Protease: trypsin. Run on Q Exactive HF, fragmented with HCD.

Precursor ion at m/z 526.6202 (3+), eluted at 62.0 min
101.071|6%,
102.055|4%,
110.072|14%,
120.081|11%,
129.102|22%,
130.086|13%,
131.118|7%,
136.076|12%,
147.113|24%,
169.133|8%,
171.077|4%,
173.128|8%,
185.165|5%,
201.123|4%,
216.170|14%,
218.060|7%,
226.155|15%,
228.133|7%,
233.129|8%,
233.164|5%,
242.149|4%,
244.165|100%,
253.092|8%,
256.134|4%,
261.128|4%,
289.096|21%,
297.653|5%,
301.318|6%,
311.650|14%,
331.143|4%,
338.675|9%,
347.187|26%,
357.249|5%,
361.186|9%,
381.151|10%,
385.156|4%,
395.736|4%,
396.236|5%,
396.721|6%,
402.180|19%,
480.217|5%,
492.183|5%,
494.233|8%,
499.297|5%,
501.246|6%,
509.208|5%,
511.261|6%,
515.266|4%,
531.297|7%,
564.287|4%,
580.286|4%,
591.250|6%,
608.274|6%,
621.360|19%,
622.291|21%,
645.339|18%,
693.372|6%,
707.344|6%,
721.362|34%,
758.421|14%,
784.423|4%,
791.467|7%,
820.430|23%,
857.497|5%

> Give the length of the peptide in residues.
The peptide is 14 residues long.

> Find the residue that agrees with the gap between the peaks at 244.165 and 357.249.
Gap 113.084: leucine or isoleucine (L/I), residue mass 113.084.

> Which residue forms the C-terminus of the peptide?
Lysine, K.

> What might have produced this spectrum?
IQDHQVVINCAIPK (near certain)

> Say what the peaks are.
101.071 immonium Q; 110.072 immonium H; 129.102 y1-H2O; 130.086 y1-NH3; 147.113 y1; 218.060 NC internal; 226.155 y2-H2O; 228.133 QV internal; 242.149 b2; 244.165 y2; 253.092 DH internal; 289.096 NCA internal; 311.650 b5 2+; 331.143 INC internal; 357.249 y3; 361.186 b6 2+; 381.151 QDH internal; 402.180 INCA internal; 480.217 DHQV internal; 494.233 b4; 509.208 QDHQ internal; 531.297 y5; 622.291 b5; 645.339 y6; 721.362 b6; 758.421 y7; 820.430 b7; 857.497 y8

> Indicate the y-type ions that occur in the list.
y1, y2, y3, y5, y6, y7 and y8.

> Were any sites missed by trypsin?
None.